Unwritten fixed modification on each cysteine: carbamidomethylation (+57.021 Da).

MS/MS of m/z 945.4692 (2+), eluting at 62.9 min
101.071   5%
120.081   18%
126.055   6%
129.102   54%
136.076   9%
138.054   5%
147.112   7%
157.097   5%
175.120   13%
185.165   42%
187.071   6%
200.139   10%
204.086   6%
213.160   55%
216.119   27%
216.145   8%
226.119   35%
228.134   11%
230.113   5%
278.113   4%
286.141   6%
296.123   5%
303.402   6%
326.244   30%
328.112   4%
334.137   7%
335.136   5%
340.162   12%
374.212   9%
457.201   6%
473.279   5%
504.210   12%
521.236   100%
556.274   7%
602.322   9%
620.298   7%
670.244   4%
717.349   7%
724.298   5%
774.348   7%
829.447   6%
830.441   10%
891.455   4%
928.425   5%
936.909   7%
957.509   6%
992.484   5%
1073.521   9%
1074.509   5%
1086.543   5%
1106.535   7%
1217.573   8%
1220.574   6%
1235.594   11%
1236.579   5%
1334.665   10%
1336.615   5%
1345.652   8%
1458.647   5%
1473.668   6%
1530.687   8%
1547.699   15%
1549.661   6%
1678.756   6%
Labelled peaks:
101.071 → Q immonium
120.081 → F immonium
185.165 → a2
213.160 → b2
334.137 → int. FGE
829.447 → y7
957.509 → y8
1086.543 → y9
1217.573 → b10
1345.652 → b11
1473.668 → b12
1530.687 → y13
ID: VLFGEEEEQRQQEGVI
Match confidence: 0.99
Not ruled out: -
Formula: C81H128N22O30 | Theoretical neutral mass: 1888.9167 Da | Precursor mass error: +3.8 ppm | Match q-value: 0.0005 | Order not shown by the fragments: V1-L2, G4-E7, E13-I16

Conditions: Protease for the digest: trypsin. Peptides were fragmented with HCD.